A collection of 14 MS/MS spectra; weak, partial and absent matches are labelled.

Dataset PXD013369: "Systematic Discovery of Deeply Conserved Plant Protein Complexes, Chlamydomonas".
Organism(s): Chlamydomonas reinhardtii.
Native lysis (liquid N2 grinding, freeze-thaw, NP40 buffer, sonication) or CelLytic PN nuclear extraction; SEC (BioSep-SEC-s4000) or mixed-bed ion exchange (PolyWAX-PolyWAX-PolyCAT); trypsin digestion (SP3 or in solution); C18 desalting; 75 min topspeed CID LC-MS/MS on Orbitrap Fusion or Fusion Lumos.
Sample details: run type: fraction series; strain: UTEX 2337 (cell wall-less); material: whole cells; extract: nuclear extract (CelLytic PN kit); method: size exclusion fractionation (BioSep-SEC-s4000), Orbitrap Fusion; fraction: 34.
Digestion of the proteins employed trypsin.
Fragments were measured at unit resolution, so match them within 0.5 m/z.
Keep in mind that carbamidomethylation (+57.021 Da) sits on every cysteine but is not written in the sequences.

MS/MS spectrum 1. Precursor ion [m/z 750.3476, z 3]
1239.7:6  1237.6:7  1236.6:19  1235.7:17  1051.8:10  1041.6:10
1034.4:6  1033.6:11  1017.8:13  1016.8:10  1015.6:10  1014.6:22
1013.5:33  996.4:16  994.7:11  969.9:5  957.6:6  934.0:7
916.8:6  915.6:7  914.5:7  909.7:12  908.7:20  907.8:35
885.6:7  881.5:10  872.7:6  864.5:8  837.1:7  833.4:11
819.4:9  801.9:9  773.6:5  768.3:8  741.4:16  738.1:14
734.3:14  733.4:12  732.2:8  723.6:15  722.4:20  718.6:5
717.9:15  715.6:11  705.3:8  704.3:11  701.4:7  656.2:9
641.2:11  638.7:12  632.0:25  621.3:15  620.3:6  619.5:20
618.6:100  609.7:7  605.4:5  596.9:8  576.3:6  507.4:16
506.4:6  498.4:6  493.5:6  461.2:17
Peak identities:
| m/z | ion |
|---|---|
| 576.3 | y6 |
| 704.3 | y8 |
| 819.4 | y9 |
| 1235.7 | y13 |
| 618.6 | y13(2+) |
| 914.5 | b8 |
| 1013.5 | b9 |
| 715.6 | b13(2+) |
| 837.1 | b16(2+) |
| 872.7 | b17(2+) |
| 605.4 | b6-NH3 |
| 733.4 | b7-H2O |
| 734.3 | b7-NH3 |
| 907.8 | b18-NH3(2+) |
| 507.4 | b5 or b9(2+) |
| 1051.8 | b21(2+) or y21-H2O(2+) |
| 1014.6 | b9 M+1 |
Potential peptides:
1. KSPPPDEYVPDGFDGAASAEAK isolated at M+1 [near certain]
Modifications: none
Source protein: Uncharacterized protein (CHLRE_07g341650v5, A8ITP7)
Species: Chlamydomonas reinhardtii

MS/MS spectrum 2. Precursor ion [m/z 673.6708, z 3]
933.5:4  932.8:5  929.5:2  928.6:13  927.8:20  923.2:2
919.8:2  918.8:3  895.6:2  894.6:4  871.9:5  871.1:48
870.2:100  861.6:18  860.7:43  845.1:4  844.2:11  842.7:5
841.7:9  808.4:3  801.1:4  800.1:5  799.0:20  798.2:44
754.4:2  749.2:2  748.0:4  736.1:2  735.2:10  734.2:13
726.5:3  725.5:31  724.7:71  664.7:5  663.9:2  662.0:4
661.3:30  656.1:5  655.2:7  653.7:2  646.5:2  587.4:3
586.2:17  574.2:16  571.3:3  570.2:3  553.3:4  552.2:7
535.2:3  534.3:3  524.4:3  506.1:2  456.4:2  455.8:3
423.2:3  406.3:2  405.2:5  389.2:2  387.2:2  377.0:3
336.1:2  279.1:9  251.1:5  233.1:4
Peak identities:
| m/z | ion |
|---|---|
| 724.7 | y13(2+) |
| 798.2 | y14(2+) |
| 841.7 | y15(2+) |
| 870.2 | y16(2+) |
| 927.8 | y17(2+) |
| 279.1 | b2 |
| 336.1 | b3 |
| 423.2 | b4 |
| 570.2 | b5 |
| 405.2 | b4-H2O |
| 552.2 | b5-H2O |
| 251.1 | a2 |
| 406.3 | b4-H2O M+1 |
Potential peptides:
1. YDGSFPAYIGIFDKPAQK isolated at M+2 [very likely]
Modifications: none
Source protein: Sulfotransferase (CHLRE_09g387250v5, A8IZI4)
Species: Chlamydomonas reinhardtii

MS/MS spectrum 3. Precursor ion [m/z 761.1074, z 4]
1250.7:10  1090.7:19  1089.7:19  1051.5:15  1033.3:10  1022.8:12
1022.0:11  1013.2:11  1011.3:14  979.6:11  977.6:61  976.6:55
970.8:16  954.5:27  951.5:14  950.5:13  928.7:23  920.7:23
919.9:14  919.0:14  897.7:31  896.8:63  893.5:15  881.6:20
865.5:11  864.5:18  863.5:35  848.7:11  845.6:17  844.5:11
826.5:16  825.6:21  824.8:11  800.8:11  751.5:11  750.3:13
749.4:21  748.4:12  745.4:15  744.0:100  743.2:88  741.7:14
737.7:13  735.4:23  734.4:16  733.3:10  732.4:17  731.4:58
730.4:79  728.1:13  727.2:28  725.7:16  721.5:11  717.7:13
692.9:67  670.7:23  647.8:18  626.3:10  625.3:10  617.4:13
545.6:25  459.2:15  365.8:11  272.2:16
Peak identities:
| m/z | ion |
|---|---|
| 272.2 | y2 |
| 730.4 | y6 |
| 365.8 | y6(2+) |
| 893.5 | y7 |
| 950.5 | y8 |
| 1051.5 | y9 |
| 896.8 | y16(2+) |
| 1033.3 | y18(2+) |
| 735.4 | b6 |
| 863.5 | b7 |
| 976.6 | y17(2+) or b8 |
| 1089.7 | b9 or y19(2+) |
| 864.5 | b7 M+1 |
Potential peptides:
1. VEYTELQILCPQTIDSVTGYPMDDPR isolated at M+1 [very likely]
Modifications: only the fixed ones

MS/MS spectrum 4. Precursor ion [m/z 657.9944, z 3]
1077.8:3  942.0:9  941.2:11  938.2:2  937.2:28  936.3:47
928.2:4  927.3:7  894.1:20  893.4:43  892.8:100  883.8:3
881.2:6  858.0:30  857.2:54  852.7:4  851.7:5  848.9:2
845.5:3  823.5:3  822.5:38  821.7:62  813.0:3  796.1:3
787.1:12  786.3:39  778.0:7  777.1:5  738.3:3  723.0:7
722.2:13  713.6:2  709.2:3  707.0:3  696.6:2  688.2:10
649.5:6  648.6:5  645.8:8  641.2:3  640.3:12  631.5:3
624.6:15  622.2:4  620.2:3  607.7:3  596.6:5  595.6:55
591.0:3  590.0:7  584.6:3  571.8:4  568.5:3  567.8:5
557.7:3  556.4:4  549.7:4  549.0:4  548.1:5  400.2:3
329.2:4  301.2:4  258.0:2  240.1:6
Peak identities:
| m/z | ion |
|---|---|
| 722.2 | y12(2+) |
| 786.3 | y13(2+) |
| 821.7 | y14(2+) |
| 857.2 | y15(2+) |
| 892.8 | y16(2+) |
| 595.6 | y16(3+) |
| 936.3 | y17(2+) |
| 624.6 | y17(3+) |
| 329.2 | b4 |
| 400.2 | b5 |
| 240.1 | b3-H2O |
Potential peptides:
1. VSAAAQQFAYTYLSQHGK isolated at M+2 [very likely]
Modifications: none
Source protein: Glycosyl transferase CAP10 domain-containing protein (CHLRE_07g329350v5, A0A2K3DJU0)
Species: Chlamydomonas reinhardtii

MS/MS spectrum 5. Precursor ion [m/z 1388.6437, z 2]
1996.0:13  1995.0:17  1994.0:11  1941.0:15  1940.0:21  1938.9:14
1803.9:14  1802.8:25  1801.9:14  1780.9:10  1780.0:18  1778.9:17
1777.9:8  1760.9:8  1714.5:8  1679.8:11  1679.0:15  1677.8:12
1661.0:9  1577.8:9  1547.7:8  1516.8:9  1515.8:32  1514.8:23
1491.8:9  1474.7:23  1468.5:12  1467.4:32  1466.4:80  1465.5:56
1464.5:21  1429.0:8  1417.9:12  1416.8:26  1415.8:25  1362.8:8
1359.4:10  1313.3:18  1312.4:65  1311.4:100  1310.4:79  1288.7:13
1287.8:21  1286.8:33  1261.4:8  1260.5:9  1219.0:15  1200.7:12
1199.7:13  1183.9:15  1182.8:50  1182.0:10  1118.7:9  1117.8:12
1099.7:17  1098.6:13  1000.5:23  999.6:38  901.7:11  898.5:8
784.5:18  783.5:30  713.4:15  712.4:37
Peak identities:
| m/z | ion |
|---|---|
| 712.4 | y6 |
| 783.5 | y7 |
| 898.5 | y8 |
| 999.6 | y9 |
| 1098.6 | y10 |
| 1199.7 | y11 |
| 1286.8 | y12 |
| 1415.8 | y13 |
| 1514.8 | y14 |
| 1677.8 | y15 |
| 1778.9 | y16 |
| 1938.9 | y17 |
| 1099.7 | b11 |
| 1577.8 | b15 |
| 1679.0 | b16 |
| 1777.9 | b17 |
| 1994.0 | b19 |
| 713.4 | y6 M+1 |
| 784.5 | y7 M+1 |
| 1000.5 | y9 M+1 |
| 1200.7 | y11 M+1 |
| 1287.8 | y12 M+1 |
| 1416.8 | y13 M+1 |
| 1679.8 | b16 M+1 |
| 1780.0 | y16 M+1 |
| 1940.0 | y17 M+1 |
| 1995.0 | b19 M+1 |
Potential peptides:
1. GLN[+0.9840]GAPVVECTYVESTVTDAPYFASK [likely]

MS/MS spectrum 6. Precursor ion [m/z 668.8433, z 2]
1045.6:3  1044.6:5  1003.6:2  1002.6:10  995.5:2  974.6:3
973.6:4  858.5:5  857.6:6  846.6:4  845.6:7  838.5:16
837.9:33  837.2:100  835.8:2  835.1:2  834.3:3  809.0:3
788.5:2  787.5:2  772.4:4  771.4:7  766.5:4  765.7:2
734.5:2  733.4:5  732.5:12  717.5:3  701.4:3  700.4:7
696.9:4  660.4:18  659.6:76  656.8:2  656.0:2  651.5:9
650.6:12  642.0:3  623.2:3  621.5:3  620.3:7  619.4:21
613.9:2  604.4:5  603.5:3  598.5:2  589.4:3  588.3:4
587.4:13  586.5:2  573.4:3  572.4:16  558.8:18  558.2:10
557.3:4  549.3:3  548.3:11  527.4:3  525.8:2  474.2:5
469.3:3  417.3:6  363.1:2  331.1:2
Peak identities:
| m/z | ion |
|---|---|
| 417.3 | y4 |
| 548.3 | y5 |
| 619.4 | y6 |
| 732.5 | y7 |
| 845.6 | y8 |
| 973.6 | y9 |
| 1044.6 | y10 |
| 363.1 | b3 |
| 604.4 | b5 |
| 717.5 | b6 |
| 788.5 | b7 |
| 474.2 | b4-NH3 |
| 587.4 | b5-NH3 |
| 700.4 | b6-NH3 |
| 771.4 | b7-NH3 |
| 659.6 | prec-H2O(2+) |
| 549.3 | y5 M+1 |
| 588.3 | b5-NH3 M+1 |
| 620.3 | y6 M+1 |
| 701.4 | b6-NH3 M+1 |
| 733.4 | y7 M+1 |
| 772.4 | b7-NH3 M+1 |
| 846.6 | y8 M+1 |
| 1045.6 | y10 M+1 |
Potential peptides:
1. QYAQLLAMNGAR isolated at M+1 [near certain]
Modifications: none
Source protein: Uncharacterized protein (CHLRE_16g663350v5, A0A2K3CTN7)
Species: Chlamydomonas reinhardtii

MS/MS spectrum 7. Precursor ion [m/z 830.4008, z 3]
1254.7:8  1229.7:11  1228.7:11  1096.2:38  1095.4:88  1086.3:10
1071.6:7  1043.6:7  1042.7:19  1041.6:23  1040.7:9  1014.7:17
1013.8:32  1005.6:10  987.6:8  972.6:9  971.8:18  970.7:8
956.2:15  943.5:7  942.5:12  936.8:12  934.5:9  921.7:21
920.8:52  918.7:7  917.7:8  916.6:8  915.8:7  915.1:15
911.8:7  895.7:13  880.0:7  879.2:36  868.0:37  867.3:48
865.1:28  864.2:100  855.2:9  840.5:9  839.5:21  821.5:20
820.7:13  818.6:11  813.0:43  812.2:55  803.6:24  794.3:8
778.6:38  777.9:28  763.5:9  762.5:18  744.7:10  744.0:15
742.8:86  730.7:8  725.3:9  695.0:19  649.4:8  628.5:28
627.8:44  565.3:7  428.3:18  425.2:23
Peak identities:
| m/z | ion |
|---|---|
| 428.3 | y3 |
| 916.6 | y8 |
| 565.3 | y10(2+) |
| 742.8 | y14(2+) |
| 864.2 | y17(2+) |
| 920.8 | y18(2+) |
| 956.2 | y19(2+) |
| 1013.8 | y20(2+) |
| 1095.4 | y21(2+) |
| 762.5 | b6 |
| 934.5 | b8 |
| 1005.6 | b9 |
| 987.6 | b9-H2O |
| 649.4 | b5 or y12-H2O(2+) |
| 777.9 | y15(2+) or b15-H2O(2+) |
| 763.5 | b6 M+1 |
Potential peptides:
1. WLYDALATAPAADVNAACADPRR isolated at M+1 [very likely]
Modifications: only the fixed ones
Source protein: Uncharacterized protein (CHLRE_09g391282v5, A0A2K3DE62)
Species: Chlamydomonas reinhardtii

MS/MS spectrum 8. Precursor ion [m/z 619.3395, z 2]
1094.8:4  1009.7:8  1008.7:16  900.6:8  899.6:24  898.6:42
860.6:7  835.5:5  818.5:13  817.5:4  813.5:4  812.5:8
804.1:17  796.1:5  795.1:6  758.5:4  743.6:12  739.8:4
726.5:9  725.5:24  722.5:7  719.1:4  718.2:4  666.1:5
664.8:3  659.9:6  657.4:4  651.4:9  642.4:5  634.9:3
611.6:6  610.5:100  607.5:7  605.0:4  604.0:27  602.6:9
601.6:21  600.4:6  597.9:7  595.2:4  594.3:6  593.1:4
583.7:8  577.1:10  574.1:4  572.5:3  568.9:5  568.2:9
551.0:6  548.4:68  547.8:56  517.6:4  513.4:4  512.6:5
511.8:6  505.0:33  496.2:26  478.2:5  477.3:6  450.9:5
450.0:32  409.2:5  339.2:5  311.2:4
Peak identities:
| m/z | ion |
|---|---|
| 898.6 | y8 |
| 547.8 | y10(2+) |
| 339.2 | b4 |
| 311.2 | a4 |
| 450.0 | y8(2+) or y4 |
| 899.6 | y8 M+1 |
Potential peptides:
1. AAPVPHITATMK isolated at M+1 [near certain]
Modifications: none
Source protein: Sulfotransferase (CHLRE_09g387250v5, A8IZI4)
Species: Chlamydomonas reinhardtii

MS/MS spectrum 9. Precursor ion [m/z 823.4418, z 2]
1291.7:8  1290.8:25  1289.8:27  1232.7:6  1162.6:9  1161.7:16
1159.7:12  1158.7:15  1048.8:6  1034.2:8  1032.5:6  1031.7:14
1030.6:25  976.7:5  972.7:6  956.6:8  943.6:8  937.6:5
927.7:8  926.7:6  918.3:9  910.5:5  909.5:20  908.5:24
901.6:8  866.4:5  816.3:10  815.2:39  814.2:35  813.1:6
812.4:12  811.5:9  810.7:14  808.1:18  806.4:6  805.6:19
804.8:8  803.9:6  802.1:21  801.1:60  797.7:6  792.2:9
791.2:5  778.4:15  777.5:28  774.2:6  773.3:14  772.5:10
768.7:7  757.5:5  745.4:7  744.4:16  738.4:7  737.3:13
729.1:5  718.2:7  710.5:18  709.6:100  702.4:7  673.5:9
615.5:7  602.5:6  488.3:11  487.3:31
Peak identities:
| m/z | ion |
|---|---|
| 487.3 | y5 |
| 602.5 | y6 |
| 673.5 | y7 |
| 744.4 | y8 |
| 815.2 | y9 |
| 943.6 | y10 |
| 1030.6 | y11 |
| 1161.7 | y12 |
| 1232.7 | y13 |
| 1289.8 | y14 |
| 709.6 | y15(2+) |
| 615.5 | b6 |
| 702.4 | b7 |
| 901.6 | b9 |
| 972.7 | b10 |
| 1158.7 | b12 |
| 926.7 | y10-NH3 |
| 812.4 | b8-H2O |
| 814.2 | prec-H2O(2+) |
| 488.3 | y5 M+1 |
| 745.4 | y8 M+1 |
| 816.3 | y9 M+1 |
| 1031.7 | y11 M+1 |
| 1159.7 | b12 M+1 |
| 1162.6 | y12 M+1 |
| 1290.8 | y14 M+1 |
Potential peptides:
1. VKKGAMSQAAADAALGR isolated at M+1 [near certain]
Modifications: none
Source protein: Uncharacterized protein (CHLRE_16g695050v5, A0A2K3CS97)
Species: Chlamydomonas reinhardtii

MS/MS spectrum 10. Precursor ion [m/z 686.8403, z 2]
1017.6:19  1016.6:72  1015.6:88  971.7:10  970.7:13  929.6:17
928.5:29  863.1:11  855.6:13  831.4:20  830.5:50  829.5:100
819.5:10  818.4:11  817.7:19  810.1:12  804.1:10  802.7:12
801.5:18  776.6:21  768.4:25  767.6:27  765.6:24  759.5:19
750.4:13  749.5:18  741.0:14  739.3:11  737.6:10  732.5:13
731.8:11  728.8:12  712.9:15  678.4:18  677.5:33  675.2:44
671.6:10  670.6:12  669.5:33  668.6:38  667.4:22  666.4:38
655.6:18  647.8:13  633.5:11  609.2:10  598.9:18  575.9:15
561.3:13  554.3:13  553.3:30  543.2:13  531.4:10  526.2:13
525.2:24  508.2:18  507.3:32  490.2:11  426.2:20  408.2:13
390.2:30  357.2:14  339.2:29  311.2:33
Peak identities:
| m/z | ion |
|---|---|
| 390.2 | y3 |
| 553.3 | y4 |
| 666.4 | y5 |
| 829.5 | y6 |
| 928.5 | y7 |
| 1015.6 | y8 |
| 357.2 | b4 |
| 543.2 | b6 |
| 339.2 | b4-H2O |
| 426.2 | b5-H2O |
| 801.5 | b8-H2O |
| 677.5 | prec-H2O(2+) |
| 554.3 | y4 M+1 |
| 667.4 | y5 M+1 |
| 830.5 | y6 M+1 |
| 929.6 | y7 M+1 |
| 1016.6 | y8 M+1 |
Potential peptides:
1. EAGVSVYLYNEK isolated at M+1 [near certain]
Modifications: none
Source protein: YqgF/RNase H-like domain-containing protein (CHLRE_09g409951v5, A0A2K3DFI9)
Species: Chlamydomonas reinhardtii

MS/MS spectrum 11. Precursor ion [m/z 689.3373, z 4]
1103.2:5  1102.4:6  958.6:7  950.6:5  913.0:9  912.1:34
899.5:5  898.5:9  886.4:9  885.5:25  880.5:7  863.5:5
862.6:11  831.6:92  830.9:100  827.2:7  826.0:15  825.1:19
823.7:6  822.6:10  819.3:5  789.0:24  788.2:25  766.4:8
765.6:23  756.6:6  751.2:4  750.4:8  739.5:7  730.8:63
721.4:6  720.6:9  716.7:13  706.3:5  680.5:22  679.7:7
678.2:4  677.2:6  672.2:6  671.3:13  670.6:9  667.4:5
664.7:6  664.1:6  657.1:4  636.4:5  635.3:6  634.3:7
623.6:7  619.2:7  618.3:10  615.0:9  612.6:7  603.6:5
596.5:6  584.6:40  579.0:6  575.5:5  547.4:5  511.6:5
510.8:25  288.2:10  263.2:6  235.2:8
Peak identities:
| m/z | ion |
|---|---|
| 288.2 | y2 |
| 615.0 | y10(2+) |
| 716.7 | y12(2+) |
| 765.6 | y13(2+) |
| 510.8 | y13(3+) |
| 950.6 | y16(2+) |
| 788.2 | y20(3+) |
| 830.9 | y21(3+) |
| 263.2 | b2 |
| 706.3 | b6 |
| 822.6 | b21(3+) |
| 680.5 | b12-H2O(2+) |
| 235.2 | a2 |
Potential peptides:
1. VYQDSLFLKEPGFAETNWHSDLR isolated at M+2 [near certain]
Modifications: none
Source protein: Phytanoyl-CoA dioxygenase (CHLRE_07g320900v5, A0A2K3DJ17)
Species: Chlamydomonas reinhardtii

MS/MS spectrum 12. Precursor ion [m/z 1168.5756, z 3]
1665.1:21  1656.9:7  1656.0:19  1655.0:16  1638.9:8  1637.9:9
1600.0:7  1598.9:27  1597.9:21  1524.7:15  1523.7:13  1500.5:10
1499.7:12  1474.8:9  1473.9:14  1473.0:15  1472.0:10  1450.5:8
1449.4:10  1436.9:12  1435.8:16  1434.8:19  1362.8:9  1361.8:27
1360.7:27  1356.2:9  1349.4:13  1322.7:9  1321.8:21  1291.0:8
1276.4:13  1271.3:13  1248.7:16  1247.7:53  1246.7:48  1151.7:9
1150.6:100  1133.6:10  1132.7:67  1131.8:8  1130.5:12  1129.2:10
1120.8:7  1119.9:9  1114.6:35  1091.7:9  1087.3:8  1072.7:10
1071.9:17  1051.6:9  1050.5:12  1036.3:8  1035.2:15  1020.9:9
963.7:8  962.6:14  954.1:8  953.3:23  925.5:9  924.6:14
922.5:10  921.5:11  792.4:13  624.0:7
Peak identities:
| m/z | ion |
|---|---|
| 792.4 | y5 |
| 921.5 | y6 |
| 1050.5 | y7 |
| 1246.7 | y9 |
| 624.0 | y9(2+) |
| 1524.7 | y11 |
| 1035.2 | y16(2+) |
| 1091.7 | y17(2+) |
| 1271.3 | y20(2+) |
| 1349.4 | y21(2+) |
| 1087.3 | y26(3+) |
| 962.6 | b9 |
| 1321.8 | b12 |
| 1434.8 | b13 |
| 1597.9 | b14 |
| 1655.0 | b15 |
| 1071.9 | b19(2+) |
| 1129.2 | b20(2+) |
| 1356.2 | b24(2+) |
| 1665.1 | b28(2+) |
| 1132.7 | y8-NH3 |
| 1656.0 | b28-H2O(2+) |
| 1114.6 | y27-H2O(3+) or y27-NH3(3+) |
| 1449.4 | y23(2+) or b25(2+) |
| 963.7 | b9 M+1 |
| 1051.6 | y7 M+1 |
| 1133.6 | y8-NH3 M+1 |
| 1322.7 | b12 M+1 |
| 1435.8 | b13 M+1 |
Potential peptides:
1. SGVNFTSIRPVYIYGPLNYN[+0.9840]PVEEWFFHR isolated at M+1 [toss-up]
2. SGVNFTSIRPVYIYGPLN[+0.9840]YNPVEEWFFHR isolated at M+1 [toss-up]
Source protein: 38 kDa ribosome-associated protein (Rap38, Q6Y682)
Species: Chlamydomonas reinhardtii

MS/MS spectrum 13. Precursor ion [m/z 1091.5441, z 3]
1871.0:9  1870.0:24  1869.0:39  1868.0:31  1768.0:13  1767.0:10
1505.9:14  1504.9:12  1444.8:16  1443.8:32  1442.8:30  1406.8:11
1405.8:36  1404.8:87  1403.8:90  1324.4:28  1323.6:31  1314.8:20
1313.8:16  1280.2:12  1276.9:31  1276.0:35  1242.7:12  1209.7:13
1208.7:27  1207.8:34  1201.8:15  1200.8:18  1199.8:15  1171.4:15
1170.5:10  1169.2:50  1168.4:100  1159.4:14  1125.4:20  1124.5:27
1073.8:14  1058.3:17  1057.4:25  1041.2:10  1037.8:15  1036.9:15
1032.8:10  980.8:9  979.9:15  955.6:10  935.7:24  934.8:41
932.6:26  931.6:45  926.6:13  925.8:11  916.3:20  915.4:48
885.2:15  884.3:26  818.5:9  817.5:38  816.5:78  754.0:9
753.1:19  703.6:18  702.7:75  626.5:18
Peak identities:
| m/z | ion |
|---|---|
| 816.5 | y8 |
| 931.6 | y9 |
| 1207.8 | y11 |
| 1403.8 | y13 |
| 702.7 | y13(2+) |
| 1504.9 | y14 |
| 753.1 | y14(2+) |
| 915.4 | y17(2+) |
| 1159.4 | y21(2+) |
| 1280.2 | y25(2+) |
| 1323.6 | y26(2+) |
| 626.5 | b7 |
| 955.6 | b12 |
| 1199.8 | b14 |
| 1313.8 | b15 |
| 1442.8 | b16 |
| 1768.0 | b19 |
| 1869.0 | b20 |
| 934.8 | b20(2+) |
| 1171.4 | b24(2+) |
| 1505.9 | b31(2+) |
| 1242.7 | y24-H2O(2+) |
| 1314.8 | y26-H2O(2+) |
| 817.5 | y8 M+1 |
| 932.6 | y9 M+1 |
| 1208.7 | y11 M+1 |
| 1404.8 | y13 M+1 |
| 1443.8 | b16 M+1 |
| 1870.0 | b20 M+1 |
Potential peptides:
1. GLLGDAVSGGGAMLNEPN[+0.9840]LTPVLYDPLASEGSR isolated at M+1 [likely]
2. GLLGDAVSGGGAMLNEPNLTPVLYDPLASEGSR isolated at M+2 [long shot]
3. GLLGDAVSGGGAMLN[+0.9840]EPNLTPVLYDPLASEGSR isolated at M+1 [long shot]
The extra dalton could be deamidation or an isotope peak.
Source protein: Glyoxal or galactose oxidase (CHLRE_16g657200v5, A0A2K3CTA8)
Species: Chlamydomonas reinhardtii

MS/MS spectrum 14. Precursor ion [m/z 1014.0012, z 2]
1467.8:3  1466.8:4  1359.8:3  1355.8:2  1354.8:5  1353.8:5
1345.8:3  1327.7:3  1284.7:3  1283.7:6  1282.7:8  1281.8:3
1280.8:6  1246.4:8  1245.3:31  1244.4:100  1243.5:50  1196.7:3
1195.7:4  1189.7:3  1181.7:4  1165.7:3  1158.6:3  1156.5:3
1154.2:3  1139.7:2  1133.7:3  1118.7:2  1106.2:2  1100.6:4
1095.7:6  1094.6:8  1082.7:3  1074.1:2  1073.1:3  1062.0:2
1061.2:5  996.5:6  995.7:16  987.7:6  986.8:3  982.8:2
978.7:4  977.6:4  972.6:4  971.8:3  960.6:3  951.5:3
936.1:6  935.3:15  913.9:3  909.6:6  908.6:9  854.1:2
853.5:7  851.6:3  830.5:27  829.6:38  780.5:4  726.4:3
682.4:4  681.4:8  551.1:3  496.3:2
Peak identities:
| m/z | ion |
|---|---|
| 496.3 | y4 |
| 681.4 | y6 |
| 780.5 | y7 |
| 851.6 | y8 |
| 908.6 | y9 |
| 1094.6 | y10 |
| 1195.7 | y11 |
| 1282.7 | y12 |
| 1353.8 | y13 |
| 1466.8 | y14 |
| 1118.7 | b11 |
| 1345.8 | b14 |
| 726.4 | b8-H2O |
| 1100.6 | b11-H2O |
| 1327.7 | b14-H2O |
| 682.4 | y6 M+1 |
| 909.6 | y9 M+1 |
| 1095.7 | y10 M+1 |
| 1196.7 | y11 M+1 |
| 1283.7 | y12 M+1 |
| 1354.8 | y13 M+1 |
| 1467.8 | y14 M+1 |
Potential peptides:
1. GGSATWLASTWGAVGQTTFK isolated at M+1 [very likely]
Modifications: none
Source protein: Pherophorin domain-containing protein (CHLRE_06g299150v5, A0A2K3DQU3)
Species: Chlamydomonas reinhardtii